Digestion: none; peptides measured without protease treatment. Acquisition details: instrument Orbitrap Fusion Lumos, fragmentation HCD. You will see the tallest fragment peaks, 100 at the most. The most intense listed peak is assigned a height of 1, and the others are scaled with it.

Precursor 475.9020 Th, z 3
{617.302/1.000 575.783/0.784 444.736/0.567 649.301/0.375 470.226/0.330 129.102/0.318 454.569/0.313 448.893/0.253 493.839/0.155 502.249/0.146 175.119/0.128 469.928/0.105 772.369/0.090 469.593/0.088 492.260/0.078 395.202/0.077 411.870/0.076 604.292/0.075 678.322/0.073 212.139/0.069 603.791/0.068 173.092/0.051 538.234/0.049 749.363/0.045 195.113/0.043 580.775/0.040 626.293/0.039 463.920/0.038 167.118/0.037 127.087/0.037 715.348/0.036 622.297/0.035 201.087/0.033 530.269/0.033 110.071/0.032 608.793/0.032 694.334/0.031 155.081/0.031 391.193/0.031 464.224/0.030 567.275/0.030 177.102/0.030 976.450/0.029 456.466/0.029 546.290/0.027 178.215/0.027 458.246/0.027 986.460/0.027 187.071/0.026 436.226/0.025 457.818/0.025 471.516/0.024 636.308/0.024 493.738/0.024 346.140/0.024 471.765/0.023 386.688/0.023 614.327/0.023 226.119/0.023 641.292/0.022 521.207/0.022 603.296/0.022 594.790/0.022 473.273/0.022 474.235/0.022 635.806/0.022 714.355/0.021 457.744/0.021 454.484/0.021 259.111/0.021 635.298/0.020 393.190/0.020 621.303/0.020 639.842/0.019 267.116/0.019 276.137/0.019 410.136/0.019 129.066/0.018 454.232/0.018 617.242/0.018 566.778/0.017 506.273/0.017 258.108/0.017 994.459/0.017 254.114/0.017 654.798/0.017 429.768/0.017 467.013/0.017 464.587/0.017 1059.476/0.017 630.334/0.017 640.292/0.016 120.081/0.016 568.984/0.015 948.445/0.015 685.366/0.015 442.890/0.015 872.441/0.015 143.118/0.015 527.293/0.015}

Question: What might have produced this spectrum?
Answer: KM(ox)FDVGGQRSER (confident)

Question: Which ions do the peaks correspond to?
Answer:
  120.081 imm(F)
  175.119 y1
  212.139 b2-CH4SO
  259.111 b2-NH3
  276.137 b2
  386.688 y7-NH3²⁺
  391.193 y3
  395.202 y7²⁺
  410.136 int(M(ox)FD)
  436.226 y8-NH3²⁺
  444.736 y8²⁺
  454.569 parent-CH4SO³⁺
  470.226 parent-NH3³⁺
  474.235 b4-CH4SO
  493.738 y9-NH3²⁺
  502.249 y9²⁺
  521.207 b4-NH3
  530.269 y4-NH3
  538.234 b4
  566.778 y10-H2O²⁺
  567.275 y10-NH3²⁺
  575.783 y10²⁺
  617.302 y11-CH4SO²⁺
  626.293 b11²⁺
  640.292 y11-H2O²⁺
  649.301 y11²⁺
  715.348 y6-NH3
  772.369 y7-NH3
  986.460 y9-NH3

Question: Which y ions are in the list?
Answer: y1, y3, y7, y8, y9, y10 and y11.

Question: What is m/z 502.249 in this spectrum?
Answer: At m/z 502.249: y9²⁺, corresponding to the last 9 residues (DVGGQRSER), charge 2+.

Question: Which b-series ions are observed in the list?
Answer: b2, b4 and b11.

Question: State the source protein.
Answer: Guanine nucleotide-binding protein G(i) subunit alpha-3 (GNAI3, P08754), residues 197 to 208; the same sequence is also encoded elsewhere (other genes: 2).